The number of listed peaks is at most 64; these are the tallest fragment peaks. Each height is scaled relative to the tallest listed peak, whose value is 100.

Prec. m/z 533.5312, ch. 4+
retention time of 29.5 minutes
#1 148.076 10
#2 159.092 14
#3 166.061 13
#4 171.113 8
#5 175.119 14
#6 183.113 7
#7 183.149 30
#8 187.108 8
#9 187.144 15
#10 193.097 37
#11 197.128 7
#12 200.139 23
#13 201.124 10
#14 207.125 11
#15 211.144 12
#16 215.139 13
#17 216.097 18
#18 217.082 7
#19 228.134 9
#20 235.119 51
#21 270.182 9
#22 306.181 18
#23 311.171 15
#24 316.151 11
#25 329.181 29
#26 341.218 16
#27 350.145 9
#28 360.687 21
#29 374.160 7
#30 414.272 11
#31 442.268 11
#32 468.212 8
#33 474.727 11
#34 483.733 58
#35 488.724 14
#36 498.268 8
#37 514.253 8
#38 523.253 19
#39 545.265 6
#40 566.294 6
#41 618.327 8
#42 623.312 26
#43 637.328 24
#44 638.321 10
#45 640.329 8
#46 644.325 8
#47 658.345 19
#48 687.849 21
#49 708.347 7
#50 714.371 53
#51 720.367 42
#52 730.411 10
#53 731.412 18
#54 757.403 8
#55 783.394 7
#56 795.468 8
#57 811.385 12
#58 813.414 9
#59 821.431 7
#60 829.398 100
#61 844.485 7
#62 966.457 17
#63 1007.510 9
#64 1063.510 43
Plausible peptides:
- ITNITDVTPIPHN[+0.9840]GC[+57.0215]RPPK (prob. 99%)
Molecular formula: C92H151N27O29S
Precursor error: +3.1 ppm
Explained intensity: 62%
Cleavages seen: 11 of 18
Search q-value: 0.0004
Residues the ladder does not order: I1-T2, T5-D6, P9-I10, G14-R16, P17-K19
Annotation:
#1 148.076 10 (n/a)
#2 159.092 14 (n/a)
#3 166.061 13 (n/a)
#4 171.113 8 (y(3)²⁺)
#5 175.119 14 (n/a)
#6 183.113 7 (internal-VT-H2O)
#7 183.149 30 (internal-PI-CO)
#8 187.108 8 (n/a)
#9 187.144 15 (a(2))
#10 193.097 37 (n/a)
#11 197.128 7 (b(2)-H2O)
#12 200.139 23 (internal-NI-CO)
#13 201.124 10 (internal-VT)
#14 207.125 11 (internal-PH-CO)
#15 211.144 12 (internal-PI)
#16 215.139 13 (b(2))
#17 216.097 18 (internal-TN)
#18 217.082 7 (internal-TD)
#19 228.134 9 (internal-NI)
#20 235.119 51 (internal-PH)
#21 270.182 9 (n/a)
#22 306.181 18 (n/a)
#23 311.171 15 (b(3)-H2O)
#24 316.151 11 (internal-TDV)
#25 329.181 29 (b(3))
#26 341.218 16 (y(3))
#27 350.145 9 (internal-PHN[+0.9840])
#28 360.687 21 (n/a)
#29 374.160 7 (internal-GC[+57.0215]R)
#30 414.272 11 (a(4))
#31 442.268 11 (b(4))
#32 468.212 8 (n/a)
#33 474.727 11 (n/a)
#34 483.733 58 (y(8)²⁺)
#35 488.724 14 (n/a)
#36 498.268 8 (n/a)
#37 514.253 8 (n/a)
#38 523.253 19 (n/a)
#39 545.265 6 (n/a)
#40 566.294 6 (n/a)
#41 618.327 8 (n/a)
#42 623.312 26 (n/a)
#43 637.328 24 (y(11)²⁺)
#44 638.321 10 (n/a)
#45 640.329 8 (b(6)-H2O)
#46 644.325 8 (n/a)
#47 658.345 19 (b(6))
#48 687.849 21 (y(12)²⁺)
#49 708.347 7 (n/a)
#50 714.371 53 (y(6))
#51 720.367 42 (n/a)
#52 730.411 10 (n/a)
#53 731.412 18 (n/a)
#54 757.403 8 (b(7))
#55 783.394 7 (n/a)
#56 795.468 8 (n/a)
#57 811.385 12 (n/a)
#58 813.414 9 (n/a)
#59 821.431 7 (n/a)
#60 829.398 100 (y(7))
#61 844.485 7 (n/a)
#62 966.457 17 (y(8))
#63 1007.510 9 (n/a)
#64 1063.510 43 (y(9))

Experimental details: enzyme=trypsin. Instrument and fragmentation method: Q Exactive HF, HCD.